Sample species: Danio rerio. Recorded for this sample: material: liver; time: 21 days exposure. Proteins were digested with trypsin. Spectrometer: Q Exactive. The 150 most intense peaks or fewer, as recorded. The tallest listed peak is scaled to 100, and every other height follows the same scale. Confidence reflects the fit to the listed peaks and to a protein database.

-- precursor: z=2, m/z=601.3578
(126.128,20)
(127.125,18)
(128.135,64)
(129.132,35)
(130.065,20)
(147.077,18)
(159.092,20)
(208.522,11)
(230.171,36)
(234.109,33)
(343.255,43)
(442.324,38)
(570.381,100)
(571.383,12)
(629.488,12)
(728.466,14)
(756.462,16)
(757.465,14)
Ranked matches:
#1 (+229.16)-LVQWIVSQ: near certain, 99%
PTMs: a TMT 6/10/11-plex tag on the N-terminus; Calculated mass: 1200.7069 Da; Explained intensity: 92%; Cleavages seen: 6 of 7; Protein match: Transgelin (tagln2, Q6TGT5); Protein positions: 30-37; Precursor neutral mass: 1200.701 Da; Termini: one end was not made by the enzyme
What each peak is: 570.381 -> b_3+, 128.135 -> reporter, 343.255 -> b_1+, 442.324 -> b_2+, 230.171 -> tag ion, 129.132 -> reporter, 234.109 -> y_2+, 159.092 -> imm(W), 126.128 -> reporter, 147.077 -> y_1+, 127.125 -> reporter, 756.462 -> b_4+, 757.465 -> b_4+ M+1, 728.466 -> a_4+, 571.383 -> b_3+ M+1